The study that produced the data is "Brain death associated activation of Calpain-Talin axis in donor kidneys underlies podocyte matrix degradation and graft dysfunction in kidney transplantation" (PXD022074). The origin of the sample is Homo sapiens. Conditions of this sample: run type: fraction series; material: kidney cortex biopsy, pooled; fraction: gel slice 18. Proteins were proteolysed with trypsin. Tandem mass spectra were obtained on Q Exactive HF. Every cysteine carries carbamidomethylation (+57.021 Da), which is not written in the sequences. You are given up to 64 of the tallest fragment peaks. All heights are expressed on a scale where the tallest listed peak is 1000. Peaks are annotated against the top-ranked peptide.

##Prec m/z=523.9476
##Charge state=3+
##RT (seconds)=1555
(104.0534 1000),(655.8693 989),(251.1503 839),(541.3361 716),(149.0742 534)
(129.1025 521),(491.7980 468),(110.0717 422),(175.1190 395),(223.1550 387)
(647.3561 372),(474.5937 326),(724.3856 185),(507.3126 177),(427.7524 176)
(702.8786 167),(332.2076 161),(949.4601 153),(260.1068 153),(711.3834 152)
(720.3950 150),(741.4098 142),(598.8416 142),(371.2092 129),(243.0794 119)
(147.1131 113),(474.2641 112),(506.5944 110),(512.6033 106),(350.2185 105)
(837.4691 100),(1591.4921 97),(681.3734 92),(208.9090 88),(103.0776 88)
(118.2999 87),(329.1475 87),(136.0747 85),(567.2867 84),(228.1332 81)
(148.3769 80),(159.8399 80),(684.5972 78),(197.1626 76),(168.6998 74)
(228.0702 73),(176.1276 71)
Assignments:
  175.1190 y1 +R
  741.4098 y6
  371.2092 y6++
  427.7524 y7++ +L
  491.7980 y8++ +K
  541.3361 y9++ +V
  598.8416 y10++ +D
  655.8693 y11++ +N
  260.1068 b2 +MQ
  724.3856 y6-NH3
  837.4691 y7-NH3
  647.3561 y11-NH3++
  711.3834 y12-NH3++
  243.0794 b2-NH3
  329.1475 internal-NDV
  104.0534 Imm-M
Ranked matches: {"MQNDVKLPQGQRR": "very high, 99%"}
Mods: none
Molecular formula: C64H112N24O20S
Monoisotopic mass: 1568.8205 Da
Mass error: +0.3 ppm
Matched intensity: 49%
Taxon: Homo sapiens
Observed mass: 1568.821 Da
Residues whose order the peaks leave open: M1-Q2, P8-R12